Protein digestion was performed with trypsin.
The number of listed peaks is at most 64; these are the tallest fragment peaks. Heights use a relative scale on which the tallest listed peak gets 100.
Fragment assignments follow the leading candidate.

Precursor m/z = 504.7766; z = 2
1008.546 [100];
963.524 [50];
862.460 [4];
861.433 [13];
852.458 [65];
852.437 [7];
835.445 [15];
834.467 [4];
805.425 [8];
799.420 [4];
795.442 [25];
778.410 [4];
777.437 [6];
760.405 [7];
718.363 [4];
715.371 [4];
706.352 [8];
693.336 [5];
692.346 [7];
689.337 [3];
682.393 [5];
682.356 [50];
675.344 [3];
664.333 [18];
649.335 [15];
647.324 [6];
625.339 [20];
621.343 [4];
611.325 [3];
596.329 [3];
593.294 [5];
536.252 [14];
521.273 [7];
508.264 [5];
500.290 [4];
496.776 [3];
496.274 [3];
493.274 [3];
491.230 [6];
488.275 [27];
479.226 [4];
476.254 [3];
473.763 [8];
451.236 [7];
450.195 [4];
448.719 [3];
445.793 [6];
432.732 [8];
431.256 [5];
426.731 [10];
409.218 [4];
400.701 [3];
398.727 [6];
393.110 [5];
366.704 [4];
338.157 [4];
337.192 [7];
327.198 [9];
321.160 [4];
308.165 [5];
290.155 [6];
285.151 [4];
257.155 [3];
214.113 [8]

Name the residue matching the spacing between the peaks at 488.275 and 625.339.
Spacing 137.064 -> histidine (H), residue mass 137.059.

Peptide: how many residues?
Residue count: 10.

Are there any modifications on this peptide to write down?
Yes, this peptide has carbamidomethylation on the N-terminus.

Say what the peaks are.
y4	431.26
y5	488.28
y6	625.34
y7	682.36
y8	795.44
y9	852.46
y9^2+	426.73
b2	214.11
b3	327.20
b5	521.27
b7	692.35
b8	805.43
b9	862.46
y8-NH3	778.41
y9-NH3	835.45
b7-NH3^2+	338.16
precursor-NH3^2+	496.27
precursor	1008.55
int GNL	285.15
precursor-NH3^2+ isotope	496.78

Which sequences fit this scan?
* (+57.02)-VGLGHGNLGK [0.85]